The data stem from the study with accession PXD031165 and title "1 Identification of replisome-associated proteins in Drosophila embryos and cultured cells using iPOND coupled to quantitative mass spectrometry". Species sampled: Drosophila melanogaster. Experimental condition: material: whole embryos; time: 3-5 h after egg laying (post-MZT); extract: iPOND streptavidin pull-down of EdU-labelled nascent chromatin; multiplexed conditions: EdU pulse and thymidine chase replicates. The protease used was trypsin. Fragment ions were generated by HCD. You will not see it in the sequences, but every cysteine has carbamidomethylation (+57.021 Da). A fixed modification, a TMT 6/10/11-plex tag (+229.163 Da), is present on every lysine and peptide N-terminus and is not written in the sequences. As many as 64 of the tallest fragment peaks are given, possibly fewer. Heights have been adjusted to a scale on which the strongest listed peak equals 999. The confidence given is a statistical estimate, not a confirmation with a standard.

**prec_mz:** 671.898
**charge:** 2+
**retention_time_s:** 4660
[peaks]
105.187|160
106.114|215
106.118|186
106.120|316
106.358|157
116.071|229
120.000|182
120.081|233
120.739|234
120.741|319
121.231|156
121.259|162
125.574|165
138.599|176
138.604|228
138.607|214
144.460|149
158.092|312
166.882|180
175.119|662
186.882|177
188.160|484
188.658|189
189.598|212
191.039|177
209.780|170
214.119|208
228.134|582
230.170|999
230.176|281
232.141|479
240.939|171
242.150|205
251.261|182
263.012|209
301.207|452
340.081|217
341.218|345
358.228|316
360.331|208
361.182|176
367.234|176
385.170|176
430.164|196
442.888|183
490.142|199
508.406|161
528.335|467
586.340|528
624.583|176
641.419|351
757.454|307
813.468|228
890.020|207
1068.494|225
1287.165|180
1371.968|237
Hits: {"AINLIVEEGR": "confident"}
Share of listed intensity explained: 26%
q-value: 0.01
Taxon: Drosophila melanogaster
Ion assignments: 158.092 (y1-17), 175.119 (y1), 230.170 (tag ion), 232.141 (y2), 301.207 (b1), 361.182 (y3), 528.335 (b3), 641.419 (b4)